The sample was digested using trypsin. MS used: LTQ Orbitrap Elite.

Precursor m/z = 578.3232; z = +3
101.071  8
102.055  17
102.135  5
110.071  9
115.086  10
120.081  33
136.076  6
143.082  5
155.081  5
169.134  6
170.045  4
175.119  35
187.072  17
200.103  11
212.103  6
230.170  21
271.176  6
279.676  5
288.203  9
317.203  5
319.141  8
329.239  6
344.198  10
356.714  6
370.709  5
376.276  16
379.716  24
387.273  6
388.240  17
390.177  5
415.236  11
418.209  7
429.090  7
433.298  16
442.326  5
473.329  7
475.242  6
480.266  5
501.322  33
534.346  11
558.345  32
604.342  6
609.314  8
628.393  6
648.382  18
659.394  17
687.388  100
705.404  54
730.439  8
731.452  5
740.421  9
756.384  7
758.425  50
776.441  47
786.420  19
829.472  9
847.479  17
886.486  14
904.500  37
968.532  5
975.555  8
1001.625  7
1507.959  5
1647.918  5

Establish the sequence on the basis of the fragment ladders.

Precursor neutral mass is 1731.948 Da (m/z 578.3232, charge state 3+).

The y series is read from the C-terminus and starts from water plus a proton (19.018):
y1 175.119: +156.101 = R
y2 288.203: +113.084 = L/I
y3 387.273: +99.070 = V
y5 648.382: +261.109 = a gap consistent with F + N
y6 705.404: +57.022 = G
y7 776.441: +71.037 = A
y8 847.479: +71.038 = A
y9 904.500: +57.021 = G
Difference between MH+ and the last y ion: 828.46 = a gap, left open

Beginning at a proton (1.007), read the b ions from the N-terminus:
b1 317.203: +316.196 = S with the terminal +229.16
b2 388.240: +71.037 = A
b3 501.322: +113.082 = L/I
b4 558.345: +57.023 = G
b5 687.388: +129.043 = E
b6 758.425: +71.037 = A
b(n) 886.486: +128.061 = a gap consistent with Q, or A + G

Given the precursor mass, the b ion at 758.425 and the y ion at 904.500 break bonds that are 71.04 apart: A

These singly charged ions give only part of the sequence: [TMT6plex]-SALGEAAGAAG{261.109}VLR. Any L could be I.

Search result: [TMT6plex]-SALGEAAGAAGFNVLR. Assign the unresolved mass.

Gap 261.109 -> FN (261.111)
Its calculated mass is 1731.947 Da, and the precursor gives 1731.948.

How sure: 98%
Peak assignments:
E immonium: 102.055
int(AA-CO): 115.086
F immonium: 120.081
int(AA): 143.082
y1: 175.119
int(GE): 187.072
int(AAG): 200.103
intact tag: 230.170
y2-NH3: 271.176
y2: 288.203
b1: 317.203
int(GFN): 319.141
y3: 387.273
b2: 388.240
int(AGFN): 390.177
int(GFNV): 418.209
a3: 473.329
b3: 501.322
b4: 558.345
y5: 648.382
a5: 659.394
b5: 687.388
y6: 705.404
b6-H2O: 740.421
b6: 758.425
y7: 776.441
y8: 847.479
b8: 886.486
y9: 904.500